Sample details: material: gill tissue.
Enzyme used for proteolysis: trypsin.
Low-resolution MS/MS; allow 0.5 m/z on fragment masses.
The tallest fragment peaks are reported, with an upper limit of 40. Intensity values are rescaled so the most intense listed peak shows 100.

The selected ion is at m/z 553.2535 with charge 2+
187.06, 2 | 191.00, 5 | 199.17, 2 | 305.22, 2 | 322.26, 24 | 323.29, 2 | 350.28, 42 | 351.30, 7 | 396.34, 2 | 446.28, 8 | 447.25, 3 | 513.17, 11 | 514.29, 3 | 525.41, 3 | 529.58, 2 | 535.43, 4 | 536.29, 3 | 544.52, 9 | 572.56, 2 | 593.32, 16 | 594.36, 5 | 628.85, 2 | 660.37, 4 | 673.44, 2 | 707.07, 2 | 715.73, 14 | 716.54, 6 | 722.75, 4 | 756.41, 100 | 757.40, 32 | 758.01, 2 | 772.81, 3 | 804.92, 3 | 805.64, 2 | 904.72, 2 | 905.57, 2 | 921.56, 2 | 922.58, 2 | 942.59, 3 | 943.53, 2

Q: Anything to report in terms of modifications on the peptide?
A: No, none to report.

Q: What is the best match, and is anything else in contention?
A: YWYFPSDK - almost certain

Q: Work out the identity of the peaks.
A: 322.26: a2 | 350.28: b2 | 351.30: b2 isotope | 446.28: y4 | 447.25: y4 isotope | 513.17: b3 | 514.29: b3 isotope | 544.52: prec-H2O++ | 593.32: y5 | 594.36: y5 isotope | 660.37: b4 | 756.41: y6 | 942.59: y7